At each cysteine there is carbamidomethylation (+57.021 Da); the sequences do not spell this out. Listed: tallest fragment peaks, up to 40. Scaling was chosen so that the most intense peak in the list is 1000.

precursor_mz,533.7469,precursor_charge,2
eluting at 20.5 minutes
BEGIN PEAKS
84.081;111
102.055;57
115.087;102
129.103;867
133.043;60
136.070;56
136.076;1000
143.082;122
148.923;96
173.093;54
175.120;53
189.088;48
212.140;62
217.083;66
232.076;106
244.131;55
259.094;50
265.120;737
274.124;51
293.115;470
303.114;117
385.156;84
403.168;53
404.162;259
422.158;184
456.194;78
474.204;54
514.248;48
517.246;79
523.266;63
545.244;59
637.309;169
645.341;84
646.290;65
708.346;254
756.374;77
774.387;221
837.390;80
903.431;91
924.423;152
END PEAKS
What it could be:
#1 AASQ[+0.9840]ANSNFR, 99%
Modified residues: deamidation on Q4
Calculated monoisotopic mass: 1065.4839 Da
Mass error: -4.4 ppm
Matched intensity: 15%
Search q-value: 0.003
Neutral mass: 1065.479 Da
Stretches of unproven order: S7-F9
Identified fragments: a2 at 115.087, b2 at 143.082, y1 at 175.120, y4 at 523.266, y5 at 637.309, y6 at 708.346, y7 at 837.390, y8 at 924.423

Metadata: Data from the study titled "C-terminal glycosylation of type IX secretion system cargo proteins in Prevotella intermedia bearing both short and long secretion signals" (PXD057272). Origin (species): Prevotella intermedia ATCC 25611 = DSM 20706. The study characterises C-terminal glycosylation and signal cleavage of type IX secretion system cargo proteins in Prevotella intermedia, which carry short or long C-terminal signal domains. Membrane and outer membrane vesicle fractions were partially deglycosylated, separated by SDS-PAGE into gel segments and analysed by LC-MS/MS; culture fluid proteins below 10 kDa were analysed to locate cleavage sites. The sample: strain: ATCC 25611; medium: brain-heart infusion and tryptic soy broth with hemin, vitamin K and cysteine; time: 24 h growth. Digestion: trypsin. The fragmentation method was HCD, and the measurements were made on Orbitrap Fusion Lumos.